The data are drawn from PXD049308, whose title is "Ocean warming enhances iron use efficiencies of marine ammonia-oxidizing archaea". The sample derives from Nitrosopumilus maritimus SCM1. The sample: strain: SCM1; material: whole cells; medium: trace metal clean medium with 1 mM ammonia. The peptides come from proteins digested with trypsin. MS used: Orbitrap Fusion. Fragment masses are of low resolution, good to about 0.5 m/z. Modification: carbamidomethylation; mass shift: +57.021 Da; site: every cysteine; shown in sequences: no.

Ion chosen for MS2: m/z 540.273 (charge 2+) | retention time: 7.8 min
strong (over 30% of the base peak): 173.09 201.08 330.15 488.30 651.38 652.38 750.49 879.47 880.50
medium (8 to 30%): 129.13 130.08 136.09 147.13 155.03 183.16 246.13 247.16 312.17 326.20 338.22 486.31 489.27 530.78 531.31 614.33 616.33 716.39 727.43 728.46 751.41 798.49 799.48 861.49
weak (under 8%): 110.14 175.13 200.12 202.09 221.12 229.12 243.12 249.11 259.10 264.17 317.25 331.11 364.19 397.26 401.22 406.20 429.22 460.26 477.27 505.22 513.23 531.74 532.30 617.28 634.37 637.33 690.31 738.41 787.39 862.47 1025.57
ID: AEEVYGNAVK
Probability: 99%
Modified residues: none
Chemical formula: C47H74N12O17
Calculated monoisotopic mass: 1078.5295 Da
Intensity explained: 67%
Backbone bonds with an ion: 7 of 9
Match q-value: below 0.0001
Protein: 2-hydroxy-3-oxopropionate reductase (Nmar_0635, A9A3A2)
Position in protein: 261-270
Protein's organism: Nitrosopumilus maritimus
Order not shown by the fragments: A1-E2, G6-N7
Matched peaks: {"y1-18": 129.13, "immonium Y": 136.09, "y1": 147.13, "a2": 173.09, "b2-18": 183.16, "b2": 201.08, "y2-17": 229.12, "y2": 246.13, "b3-18": 312.17, "y3": 317.25, "y6^2": 326.20, "b3": 330.15, "a4": 401.22, "b4": 429.22, "y5": 488.30, "y5 M+1": 489.27, "prec-18^2": 531.31, "y6-17": 634.37, "y6": 651.38, "y6 M+1": 652.38, "y7": 750.49, "y7 M+1": 751.41, "y8-18": 861.49, "y8": 879.47, "y8 M+1": 880.50}